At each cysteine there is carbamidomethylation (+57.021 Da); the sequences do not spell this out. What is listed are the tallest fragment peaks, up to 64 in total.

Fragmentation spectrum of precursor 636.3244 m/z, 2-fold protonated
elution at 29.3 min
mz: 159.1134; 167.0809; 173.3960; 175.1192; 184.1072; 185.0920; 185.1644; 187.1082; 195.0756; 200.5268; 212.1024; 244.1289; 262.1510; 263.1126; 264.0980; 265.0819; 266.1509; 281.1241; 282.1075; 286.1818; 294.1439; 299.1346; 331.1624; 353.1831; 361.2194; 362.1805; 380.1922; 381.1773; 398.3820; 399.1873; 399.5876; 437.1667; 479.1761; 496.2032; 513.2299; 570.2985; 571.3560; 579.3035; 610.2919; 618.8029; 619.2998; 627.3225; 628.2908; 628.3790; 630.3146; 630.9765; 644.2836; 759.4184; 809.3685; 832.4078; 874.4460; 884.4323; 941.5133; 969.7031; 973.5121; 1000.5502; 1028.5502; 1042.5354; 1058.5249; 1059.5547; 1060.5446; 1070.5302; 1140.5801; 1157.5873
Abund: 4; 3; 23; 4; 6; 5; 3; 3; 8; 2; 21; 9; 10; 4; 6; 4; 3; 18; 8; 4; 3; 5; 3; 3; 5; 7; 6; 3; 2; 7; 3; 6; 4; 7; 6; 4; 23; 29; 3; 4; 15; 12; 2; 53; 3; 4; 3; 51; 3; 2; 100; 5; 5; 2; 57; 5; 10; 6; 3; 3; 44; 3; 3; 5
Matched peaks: 159.11 (int(SV-CO)), 167.08 (int(PS-H2O)), 175.12 (y1), 184.11 (a2), 185.09 (int(PS)), 187.11 (int(SV)), 195.08 (b2-NH3), 212.10 (b2), 262.15 (y2), 281.12 (b3-H2O), 282.11 (b3-NH3), 299.13 (b3), 361.22 (y3), 380.19 (b4-H2O), 381.18 (b4-NH3), 399.19 (int(PSVD)), 496.20 (b5-NH3), 513.23 (b5), 570.30 (y11-H2O++), 571.36 (y5), 579.30 (y11++), 627.32 (prec-H2O++), 628.38 (y6), 759.42 (y7), 874.45 (y8), 973.51 (y9), 1042.54 (y10-H2O), 1060.54 (y10), 1140.58 (y11-NH3)
Possible identities:
  NPSVDMGPLVSR (confidence 0.99)
Modifications: none | Mass error: +0.2 ppm | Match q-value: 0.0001 | Organism: Ferrimicrobium acidiphilum

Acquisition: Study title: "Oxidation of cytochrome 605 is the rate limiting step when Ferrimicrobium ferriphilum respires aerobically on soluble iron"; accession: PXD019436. The origin of the sample is Ferrimicrobium acidiphilum DSM 19497. Cells lysed in 1% SDS with sonication, reduced with TCEP, alkylated with iodoacetamide, chloroform-methanol precipitated, trypsin digested, SepPak cleaned, basic reverse phase fractionated into 12 fractions; nano C18 LC on Orbitrap Fusion, DDA HCD. Recorded for this sample: run type: fraction series; strain: DSM 19497; material: cells; fraction: basic reverse phase fraction 08. The protease here was trypsin. Which instrument and fragmentation? Orbitrap Fusion and HCD.